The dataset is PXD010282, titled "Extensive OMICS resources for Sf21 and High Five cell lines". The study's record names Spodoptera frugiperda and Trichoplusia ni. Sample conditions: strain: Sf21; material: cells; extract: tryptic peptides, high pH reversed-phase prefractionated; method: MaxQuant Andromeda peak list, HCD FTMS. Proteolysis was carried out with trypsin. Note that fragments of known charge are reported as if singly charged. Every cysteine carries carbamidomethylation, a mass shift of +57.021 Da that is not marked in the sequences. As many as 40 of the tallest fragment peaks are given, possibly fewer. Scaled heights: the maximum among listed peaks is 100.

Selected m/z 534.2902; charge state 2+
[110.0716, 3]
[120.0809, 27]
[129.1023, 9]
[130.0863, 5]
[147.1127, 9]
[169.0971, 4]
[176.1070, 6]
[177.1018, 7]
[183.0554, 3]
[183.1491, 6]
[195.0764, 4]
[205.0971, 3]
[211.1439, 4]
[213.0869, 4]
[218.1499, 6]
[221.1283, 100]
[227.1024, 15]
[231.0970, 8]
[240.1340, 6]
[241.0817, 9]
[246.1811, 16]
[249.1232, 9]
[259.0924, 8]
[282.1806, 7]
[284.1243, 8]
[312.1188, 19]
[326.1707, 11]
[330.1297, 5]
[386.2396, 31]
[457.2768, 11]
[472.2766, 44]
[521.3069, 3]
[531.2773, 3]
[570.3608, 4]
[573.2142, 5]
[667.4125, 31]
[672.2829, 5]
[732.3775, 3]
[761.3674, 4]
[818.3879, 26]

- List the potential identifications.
  1) EEAAPLAPAAK - secure

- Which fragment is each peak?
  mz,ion
147.1127,y1
218.1499,y2
386.2396,y4
457.2768,y5
570.3608,y6
667.4125,y7
259.0924,b2
330.1297,b3
129.1023,y1-H2O
130.0863,y1-NH3
241.0817,b2-H2O
312.1188,b3-H2O
231.0970,a2
240.1340,internal-AAP
282.1806,internal-APL
521.3069,internal-PLAPAA